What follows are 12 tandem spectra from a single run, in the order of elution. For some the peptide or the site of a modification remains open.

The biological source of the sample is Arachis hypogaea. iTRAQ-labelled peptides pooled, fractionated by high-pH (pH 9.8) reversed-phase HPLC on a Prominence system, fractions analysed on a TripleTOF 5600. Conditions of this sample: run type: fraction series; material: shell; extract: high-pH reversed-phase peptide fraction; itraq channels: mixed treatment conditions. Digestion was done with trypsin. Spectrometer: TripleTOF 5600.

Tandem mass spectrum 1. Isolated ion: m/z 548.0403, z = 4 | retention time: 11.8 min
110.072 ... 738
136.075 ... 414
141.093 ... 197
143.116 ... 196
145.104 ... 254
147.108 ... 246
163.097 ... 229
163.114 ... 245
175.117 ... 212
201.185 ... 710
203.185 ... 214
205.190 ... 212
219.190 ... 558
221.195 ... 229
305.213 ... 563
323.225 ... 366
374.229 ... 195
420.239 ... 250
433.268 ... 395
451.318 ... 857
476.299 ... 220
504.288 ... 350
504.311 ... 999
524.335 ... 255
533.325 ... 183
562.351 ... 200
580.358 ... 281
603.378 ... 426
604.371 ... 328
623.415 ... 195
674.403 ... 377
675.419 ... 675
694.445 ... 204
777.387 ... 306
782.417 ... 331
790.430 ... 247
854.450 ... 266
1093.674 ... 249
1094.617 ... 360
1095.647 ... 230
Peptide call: unidentified

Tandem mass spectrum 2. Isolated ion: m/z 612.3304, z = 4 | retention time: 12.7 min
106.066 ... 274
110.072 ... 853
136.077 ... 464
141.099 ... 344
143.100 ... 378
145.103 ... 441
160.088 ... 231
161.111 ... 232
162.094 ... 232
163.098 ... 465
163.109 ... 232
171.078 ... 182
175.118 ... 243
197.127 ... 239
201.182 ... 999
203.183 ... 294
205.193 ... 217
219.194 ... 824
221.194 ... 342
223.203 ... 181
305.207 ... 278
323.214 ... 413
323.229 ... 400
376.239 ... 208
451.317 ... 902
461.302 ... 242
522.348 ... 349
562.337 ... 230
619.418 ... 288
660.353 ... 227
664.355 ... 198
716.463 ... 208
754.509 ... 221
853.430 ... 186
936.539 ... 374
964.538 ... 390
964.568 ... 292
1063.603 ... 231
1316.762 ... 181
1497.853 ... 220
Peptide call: not identified

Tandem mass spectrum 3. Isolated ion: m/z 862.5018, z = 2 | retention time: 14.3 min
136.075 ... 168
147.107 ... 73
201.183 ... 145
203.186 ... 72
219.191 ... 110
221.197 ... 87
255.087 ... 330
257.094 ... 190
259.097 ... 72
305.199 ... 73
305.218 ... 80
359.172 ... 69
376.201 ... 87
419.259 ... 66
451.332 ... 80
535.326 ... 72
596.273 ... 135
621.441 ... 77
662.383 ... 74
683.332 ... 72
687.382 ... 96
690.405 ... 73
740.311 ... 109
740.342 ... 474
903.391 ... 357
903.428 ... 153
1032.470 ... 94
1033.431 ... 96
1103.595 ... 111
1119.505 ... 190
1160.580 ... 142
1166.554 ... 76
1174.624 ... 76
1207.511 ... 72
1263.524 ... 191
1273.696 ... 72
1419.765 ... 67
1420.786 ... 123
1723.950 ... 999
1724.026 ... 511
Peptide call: unidentified

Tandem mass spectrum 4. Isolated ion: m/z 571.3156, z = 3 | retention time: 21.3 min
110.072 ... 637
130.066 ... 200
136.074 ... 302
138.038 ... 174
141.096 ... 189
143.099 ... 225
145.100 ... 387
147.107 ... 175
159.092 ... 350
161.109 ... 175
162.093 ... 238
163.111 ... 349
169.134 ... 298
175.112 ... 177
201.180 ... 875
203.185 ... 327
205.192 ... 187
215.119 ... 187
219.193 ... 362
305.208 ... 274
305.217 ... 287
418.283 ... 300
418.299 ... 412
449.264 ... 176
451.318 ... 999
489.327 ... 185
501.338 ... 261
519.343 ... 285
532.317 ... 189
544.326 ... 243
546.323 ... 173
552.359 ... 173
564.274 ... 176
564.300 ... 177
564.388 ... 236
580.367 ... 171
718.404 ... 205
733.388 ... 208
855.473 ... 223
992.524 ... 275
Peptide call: none found

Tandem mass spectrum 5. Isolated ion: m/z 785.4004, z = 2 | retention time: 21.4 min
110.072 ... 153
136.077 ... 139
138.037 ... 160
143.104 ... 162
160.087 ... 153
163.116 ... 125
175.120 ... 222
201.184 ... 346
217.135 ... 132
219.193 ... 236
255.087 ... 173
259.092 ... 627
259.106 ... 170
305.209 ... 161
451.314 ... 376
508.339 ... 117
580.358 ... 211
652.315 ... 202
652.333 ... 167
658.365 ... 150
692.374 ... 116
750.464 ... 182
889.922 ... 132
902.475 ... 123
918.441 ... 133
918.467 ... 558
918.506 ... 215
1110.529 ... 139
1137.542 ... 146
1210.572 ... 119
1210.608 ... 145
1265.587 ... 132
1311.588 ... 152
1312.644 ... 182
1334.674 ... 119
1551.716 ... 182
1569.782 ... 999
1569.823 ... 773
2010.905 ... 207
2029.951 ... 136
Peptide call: [iTRAQ8plex]-MTDPEIFEQR, 0.55; or something unlisted, 0.45
What each peak is: y1 = 175.12, b3 = 652.33, y5 = 692.37, y7 = 918.47, precursor = 1569.78

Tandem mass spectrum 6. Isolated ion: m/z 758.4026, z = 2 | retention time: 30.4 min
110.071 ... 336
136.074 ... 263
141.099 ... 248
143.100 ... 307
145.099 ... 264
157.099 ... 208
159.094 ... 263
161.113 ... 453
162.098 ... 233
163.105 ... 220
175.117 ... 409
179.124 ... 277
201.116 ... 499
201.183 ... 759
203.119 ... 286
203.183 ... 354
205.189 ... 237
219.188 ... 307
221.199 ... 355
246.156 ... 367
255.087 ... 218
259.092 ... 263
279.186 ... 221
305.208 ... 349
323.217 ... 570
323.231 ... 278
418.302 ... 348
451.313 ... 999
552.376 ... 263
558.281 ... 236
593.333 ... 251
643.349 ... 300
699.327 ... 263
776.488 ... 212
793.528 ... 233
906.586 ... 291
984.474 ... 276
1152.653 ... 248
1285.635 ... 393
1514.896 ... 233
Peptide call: [iTRAQ8plex]-LNIETHEEAR, 0.60; or something unlisted, 0.40
What each peak is: imm(H) = 110.07, y1 = 175.12, y2 = 246.16, b1 = 418.30, y8 = 984.47

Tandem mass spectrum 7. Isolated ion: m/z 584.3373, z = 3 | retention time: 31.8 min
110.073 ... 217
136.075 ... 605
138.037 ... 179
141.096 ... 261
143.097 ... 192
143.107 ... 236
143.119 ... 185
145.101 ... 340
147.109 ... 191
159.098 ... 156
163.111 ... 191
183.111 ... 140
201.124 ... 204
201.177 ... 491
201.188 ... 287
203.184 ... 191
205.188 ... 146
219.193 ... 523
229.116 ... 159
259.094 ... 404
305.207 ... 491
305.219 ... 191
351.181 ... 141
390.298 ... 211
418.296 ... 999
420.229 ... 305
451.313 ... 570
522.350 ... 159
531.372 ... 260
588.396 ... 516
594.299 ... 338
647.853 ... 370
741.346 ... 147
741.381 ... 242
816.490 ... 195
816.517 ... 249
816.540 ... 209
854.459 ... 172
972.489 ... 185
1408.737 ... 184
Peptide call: [iTRAQ8plex]-SSDFLIYGIK[iTRAQ8plex], 0.40; or something unlisted, 0.60
What each peak is: imm(Y) = 136.08, y1 = 451.31, b3 = 594.30, b4 = 741.38, b5 = 854.46

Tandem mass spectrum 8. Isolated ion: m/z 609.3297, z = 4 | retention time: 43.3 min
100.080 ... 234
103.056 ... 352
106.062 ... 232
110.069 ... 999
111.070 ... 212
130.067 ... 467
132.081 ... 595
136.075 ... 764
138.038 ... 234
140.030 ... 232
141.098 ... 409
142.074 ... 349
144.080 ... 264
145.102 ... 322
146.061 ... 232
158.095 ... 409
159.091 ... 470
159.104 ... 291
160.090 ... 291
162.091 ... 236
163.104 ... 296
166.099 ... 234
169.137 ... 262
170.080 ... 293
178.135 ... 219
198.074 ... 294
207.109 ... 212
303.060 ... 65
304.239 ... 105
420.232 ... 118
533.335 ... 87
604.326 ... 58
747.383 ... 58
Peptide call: no reliable match

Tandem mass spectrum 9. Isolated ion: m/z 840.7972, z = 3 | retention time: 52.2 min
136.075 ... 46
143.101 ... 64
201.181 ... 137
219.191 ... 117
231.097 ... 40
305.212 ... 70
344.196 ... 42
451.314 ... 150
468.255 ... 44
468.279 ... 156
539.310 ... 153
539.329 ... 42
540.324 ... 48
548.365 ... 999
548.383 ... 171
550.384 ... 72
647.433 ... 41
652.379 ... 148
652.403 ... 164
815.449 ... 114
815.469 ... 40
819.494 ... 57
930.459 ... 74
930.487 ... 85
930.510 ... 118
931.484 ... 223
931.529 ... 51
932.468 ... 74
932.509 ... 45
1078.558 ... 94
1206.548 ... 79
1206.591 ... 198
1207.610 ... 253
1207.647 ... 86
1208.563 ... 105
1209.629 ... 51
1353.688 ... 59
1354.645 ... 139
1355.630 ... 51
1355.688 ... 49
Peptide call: unassigned

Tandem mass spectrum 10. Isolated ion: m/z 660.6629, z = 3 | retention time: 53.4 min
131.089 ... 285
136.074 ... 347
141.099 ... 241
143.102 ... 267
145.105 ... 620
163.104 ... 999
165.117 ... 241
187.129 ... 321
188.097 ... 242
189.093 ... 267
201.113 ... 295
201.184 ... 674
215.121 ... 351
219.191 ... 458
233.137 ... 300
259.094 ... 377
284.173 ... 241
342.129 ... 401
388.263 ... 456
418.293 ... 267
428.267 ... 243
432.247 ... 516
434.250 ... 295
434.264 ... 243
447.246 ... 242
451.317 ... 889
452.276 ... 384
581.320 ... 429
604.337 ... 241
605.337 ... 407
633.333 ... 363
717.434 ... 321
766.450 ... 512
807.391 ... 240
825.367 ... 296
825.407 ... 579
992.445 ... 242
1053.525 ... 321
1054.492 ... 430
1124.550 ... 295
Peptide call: unidentified

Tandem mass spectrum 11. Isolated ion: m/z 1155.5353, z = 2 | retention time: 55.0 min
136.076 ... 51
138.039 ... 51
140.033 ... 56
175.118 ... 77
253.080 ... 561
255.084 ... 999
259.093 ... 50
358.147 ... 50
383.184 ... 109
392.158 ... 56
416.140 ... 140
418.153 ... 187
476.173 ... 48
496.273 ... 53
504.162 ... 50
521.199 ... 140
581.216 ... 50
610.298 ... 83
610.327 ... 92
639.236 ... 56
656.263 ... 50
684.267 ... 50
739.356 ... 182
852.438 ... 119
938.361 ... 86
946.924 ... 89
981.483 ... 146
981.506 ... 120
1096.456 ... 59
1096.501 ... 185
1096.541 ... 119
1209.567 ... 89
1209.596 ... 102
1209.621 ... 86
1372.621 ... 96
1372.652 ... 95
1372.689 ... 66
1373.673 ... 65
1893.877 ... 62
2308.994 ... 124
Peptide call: none found

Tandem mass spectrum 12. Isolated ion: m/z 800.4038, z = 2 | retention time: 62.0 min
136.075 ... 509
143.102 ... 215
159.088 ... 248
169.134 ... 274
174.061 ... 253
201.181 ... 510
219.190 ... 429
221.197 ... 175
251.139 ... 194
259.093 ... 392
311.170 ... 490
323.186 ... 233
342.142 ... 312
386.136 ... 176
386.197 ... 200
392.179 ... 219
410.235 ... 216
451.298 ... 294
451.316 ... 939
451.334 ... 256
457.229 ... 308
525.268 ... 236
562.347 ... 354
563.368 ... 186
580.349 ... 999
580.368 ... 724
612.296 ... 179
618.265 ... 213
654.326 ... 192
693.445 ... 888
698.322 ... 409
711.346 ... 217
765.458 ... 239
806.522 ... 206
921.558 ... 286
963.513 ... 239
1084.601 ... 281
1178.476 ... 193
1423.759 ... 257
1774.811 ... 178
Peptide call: no confident match